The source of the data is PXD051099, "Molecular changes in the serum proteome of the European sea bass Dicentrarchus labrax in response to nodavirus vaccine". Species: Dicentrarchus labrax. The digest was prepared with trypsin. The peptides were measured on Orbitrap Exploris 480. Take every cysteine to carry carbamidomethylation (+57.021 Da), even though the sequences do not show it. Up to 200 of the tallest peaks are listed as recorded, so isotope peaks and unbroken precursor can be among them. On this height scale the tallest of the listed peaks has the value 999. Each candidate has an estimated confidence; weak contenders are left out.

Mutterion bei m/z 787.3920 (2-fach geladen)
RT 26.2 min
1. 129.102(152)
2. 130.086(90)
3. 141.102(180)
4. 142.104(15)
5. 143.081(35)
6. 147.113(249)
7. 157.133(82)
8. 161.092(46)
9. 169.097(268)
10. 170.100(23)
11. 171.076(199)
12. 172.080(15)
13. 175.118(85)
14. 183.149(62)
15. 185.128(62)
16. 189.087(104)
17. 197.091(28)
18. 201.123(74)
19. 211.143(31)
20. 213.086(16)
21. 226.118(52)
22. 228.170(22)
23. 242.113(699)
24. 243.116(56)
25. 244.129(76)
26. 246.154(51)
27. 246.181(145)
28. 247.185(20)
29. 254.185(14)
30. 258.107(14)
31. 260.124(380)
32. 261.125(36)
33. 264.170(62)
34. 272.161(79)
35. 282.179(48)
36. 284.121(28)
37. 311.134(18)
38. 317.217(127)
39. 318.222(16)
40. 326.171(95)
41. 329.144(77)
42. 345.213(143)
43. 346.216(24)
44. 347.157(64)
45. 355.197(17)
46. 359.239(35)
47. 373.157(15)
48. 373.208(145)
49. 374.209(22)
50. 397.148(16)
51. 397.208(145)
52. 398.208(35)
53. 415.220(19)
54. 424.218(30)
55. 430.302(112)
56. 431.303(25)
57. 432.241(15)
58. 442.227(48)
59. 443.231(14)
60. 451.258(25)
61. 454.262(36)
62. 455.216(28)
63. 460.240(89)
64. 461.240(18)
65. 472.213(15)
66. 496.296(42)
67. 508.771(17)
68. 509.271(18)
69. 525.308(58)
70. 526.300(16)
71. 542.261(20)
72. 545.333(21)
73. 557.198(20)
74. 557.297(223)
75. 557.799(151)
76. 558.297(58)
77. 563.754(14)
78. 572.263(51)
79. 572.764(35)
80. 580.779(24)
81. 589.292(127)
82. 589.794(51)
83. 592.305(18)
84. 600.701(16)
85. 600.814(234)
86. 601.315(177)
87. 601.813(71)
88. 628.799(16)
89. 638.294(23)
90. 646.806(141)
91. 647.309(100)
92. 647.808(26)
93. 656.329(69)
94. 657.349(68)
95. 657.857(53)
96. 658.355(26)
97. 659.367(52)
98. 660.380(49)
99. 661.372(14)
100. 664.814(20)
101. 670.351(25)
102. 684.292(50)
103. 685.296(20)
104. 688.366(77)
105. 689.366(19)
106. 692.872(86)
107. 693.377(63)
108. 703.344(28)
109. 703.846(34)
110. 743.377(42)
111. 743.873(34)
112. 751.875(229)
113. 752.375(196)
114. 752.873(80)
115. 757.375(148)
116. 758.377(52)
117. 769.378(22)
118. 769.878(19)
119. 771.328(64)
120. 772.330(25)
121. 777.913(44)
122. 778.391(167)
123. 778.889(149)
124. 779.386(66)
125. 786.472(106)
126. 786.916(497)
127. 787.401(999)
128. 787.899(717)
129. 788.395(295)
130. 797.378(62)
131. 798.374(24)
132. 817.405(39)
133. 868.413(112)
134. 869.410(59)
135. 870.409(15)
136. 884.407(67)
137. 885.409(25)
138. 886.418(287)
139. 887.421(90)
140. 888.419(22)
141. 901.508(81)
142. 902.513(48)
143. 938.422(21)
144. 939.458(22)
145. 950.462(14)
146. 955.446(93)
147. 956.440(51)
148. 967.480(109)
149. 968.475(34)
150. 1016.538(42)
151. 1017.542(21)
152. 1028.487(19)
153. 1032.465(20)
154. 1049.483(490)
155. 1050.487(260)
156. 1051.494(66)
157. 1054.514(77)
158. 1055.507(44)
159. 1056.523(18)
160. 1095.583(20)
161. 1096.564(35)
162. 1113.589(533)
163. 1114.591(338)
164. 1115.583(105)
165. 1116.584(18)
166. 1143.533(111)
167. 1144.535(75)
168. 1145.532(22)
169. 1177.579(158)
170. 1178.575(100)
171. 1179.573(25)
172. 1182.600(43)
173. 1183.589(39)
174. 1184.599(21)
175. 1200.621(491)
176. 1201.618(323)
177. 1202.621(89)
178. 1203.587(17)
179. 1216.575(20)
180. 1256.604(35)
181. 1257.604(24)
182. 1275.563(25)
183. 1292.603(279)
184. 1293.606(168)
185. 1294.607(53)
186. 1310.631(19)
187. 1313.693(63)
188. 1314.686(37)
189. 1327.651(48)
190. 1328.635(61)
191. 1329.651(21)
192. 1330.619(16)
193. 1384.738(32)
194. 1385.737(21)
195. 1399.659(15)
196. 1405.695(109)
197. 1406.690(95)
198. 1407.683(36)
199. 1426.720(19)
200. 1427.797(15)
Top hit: APIDKYETCHLAR
Probability: 99%
Other candidates: none found
PTMs: only the fixed ones
Chemical formula: C68H108N20O21S
Calculated monoisotopic mass: 1572.7719 Da
Error: -1.5 ppm
Matched intensity: 32%
Bonds covered: 12 of 12
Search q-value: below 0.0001
Neutral mass: 1572.769 Da
Assigned peaks: 141.10: a2, 142.10: a2 M+1, 169.10: b2, 170.10: b2 M+1, 175.12: y1, 246.15: y2, 254.19: a3, 264.17: b3-H2O, 282.18: b3, 326.17: internal-PID, 359.24: y3, 397.21: b4, 398.21: b4 M+1, 454.26: internal-PIDK, 496.30: y4, 525.31: b5, 580.78: y9-NH3 2+, 589.29: y9 2+, 589.79: y9 2+ M+1, 638.29: y10-NH3 2+, 646.81: y10 2+, 647.31: y10 2+ M+1, 647.81: y10 2+ M+2, 656.33: y5, 664.81: b11 2+, 670.35: b6-H2O, 688.37: b6, 689.37: b6 M+1, 703.34: y11 2+, 703.85: y11 2+ M+1, 751.88: y12 2+, 752.38: y12 2+ M+1, 752.87: y12 2+ M+2, 757.38: y6, 758.38: y6 M+1, 778.39: precursor-H2O 2+, 778.89: precursor-H2O 2+ M+1, 779.39: precursor-H2O 2+ M+2, 817.41: b7, 868.41: y7-H2O, 869.41: y7-H2O M+1, 870.41: y7-H2O M+2, 886.42: y7, 887.42: y7 M+1, 888.42: y7 M+2, 1032.47: y8-NH3, 1049.48: y8, 1050.49: y8 M+1, 1051.49: y8 M+2, 1177.58: y9, 1178.58: y9 M+1, 1179.57: y9 M+2, 1292.60: y10, 1293.61: y10 M+1, 1294.61: y10 M+2, 1310.63: b11-H2O, 1328.64: b11, 1399.66: b12, 1405.70: y11, 1406.69: y11 M+1, 1407.68: y11 M+2